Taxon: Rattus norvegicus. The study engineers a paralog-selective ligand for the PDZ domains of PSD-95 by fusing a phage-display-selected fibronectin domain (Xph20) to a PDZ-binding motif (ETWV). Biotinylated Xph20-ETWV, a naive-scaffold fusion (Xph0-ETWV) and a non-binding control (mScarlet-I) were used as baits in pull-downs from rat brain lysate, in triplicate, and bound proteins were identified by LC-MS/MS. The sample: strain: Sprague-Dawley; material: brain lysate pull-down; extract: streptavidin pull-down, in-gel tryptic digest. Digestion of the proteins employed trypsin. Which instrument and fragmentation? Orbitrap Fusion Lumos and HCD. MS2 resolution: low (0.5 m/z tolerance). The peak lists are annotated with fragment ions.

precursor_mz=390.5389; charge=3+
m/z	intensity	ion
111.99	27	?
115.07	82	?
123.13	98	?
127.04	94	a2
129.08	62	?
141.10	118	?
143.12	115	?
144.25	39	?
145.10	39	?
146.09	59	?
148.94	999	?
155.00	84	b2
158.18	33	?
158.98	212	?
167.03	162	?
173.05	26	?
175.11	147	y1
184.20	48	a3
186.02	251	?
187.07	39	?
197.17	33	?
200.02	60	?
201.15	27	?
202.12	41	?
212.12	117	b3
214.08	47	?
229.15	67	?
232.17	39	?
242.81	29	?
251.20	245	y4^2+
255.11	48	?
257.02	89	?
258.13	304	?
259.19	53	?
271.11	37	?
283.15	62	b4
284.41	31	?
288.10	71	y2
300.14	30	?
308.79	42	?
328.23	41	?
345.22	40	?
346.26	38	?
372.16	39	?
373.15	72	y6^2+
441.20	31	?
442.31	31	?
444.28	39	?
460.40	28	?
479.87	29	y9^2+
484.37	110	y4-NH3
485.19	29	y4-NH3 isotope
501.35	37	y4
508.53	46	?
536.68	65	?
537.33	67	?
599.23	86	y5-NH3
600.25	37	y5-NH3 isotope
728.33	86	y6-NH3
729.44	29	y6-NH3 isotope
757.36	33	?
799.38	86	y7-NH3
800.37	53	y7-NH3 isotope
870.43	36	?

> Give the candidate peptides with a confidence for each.
PGGAAAEDGRLR (firm, 99%)

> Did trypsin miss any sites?
1 altogether: after R10.

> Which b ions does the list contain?
b2, b3 and b4.